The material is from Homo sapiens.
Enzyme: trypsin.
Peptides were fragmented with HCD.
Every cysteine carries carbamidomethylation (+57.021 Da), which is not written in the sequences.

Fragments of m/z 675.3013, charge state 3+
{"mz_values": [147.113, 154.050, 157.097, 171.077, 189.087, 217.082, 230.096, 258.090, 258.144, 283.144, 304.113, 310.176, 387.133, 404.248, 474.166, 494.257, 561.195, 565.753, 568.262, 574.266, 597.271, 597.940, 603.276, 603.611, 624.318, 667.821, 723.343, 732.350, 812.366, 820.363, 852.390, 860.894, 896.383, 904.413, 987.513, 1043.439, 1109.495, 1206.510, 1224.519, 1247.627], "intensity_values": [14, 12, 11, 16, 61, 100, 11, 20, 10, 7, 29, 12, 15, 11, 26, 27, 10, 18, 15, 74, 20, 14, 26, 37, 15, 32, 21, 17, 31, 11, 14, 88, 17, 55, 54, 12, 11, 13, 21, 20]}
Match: SESPCESPYPNEKDKEK
Conf.: 99%
Modified residues: only the fixed ones; Chemical formula: C84H130N22O34S; Calculated monoisotopic mass: 2022.8841 Da; Intensity explained: 80%; Protein: THO complex subunit 2 (THOC2, Q8NI27); Residues: 1514-1530; Taxon: Homo sapiens; Measured neutral mass: 2022.882 Da
Assignments: y1 (147.113); a2 (189.087); b2 (217.082); int PC-CO (230.096); int PC (258.090); y2-H2O (258.144); b3 (304.113); int PCE (387.133); y3 (404.248); int ESPC (474.166); y8²⁺ (494.257); b5 (561.195); y14³⁺ (574.266); y15³⁺ (603.276); y15³⁺+i (603.611); y10²⁺ (624.318); y11²⁺ (667.821); y12-H2O²⁺ (723.343); y12²⁺ (732.350); y13²⁺ (812.366); y14-NH3²⁺ (852.390); y14²⁺ (860.894); y15²⁺ (904.413); y8 (987.513); y10 (1247.627)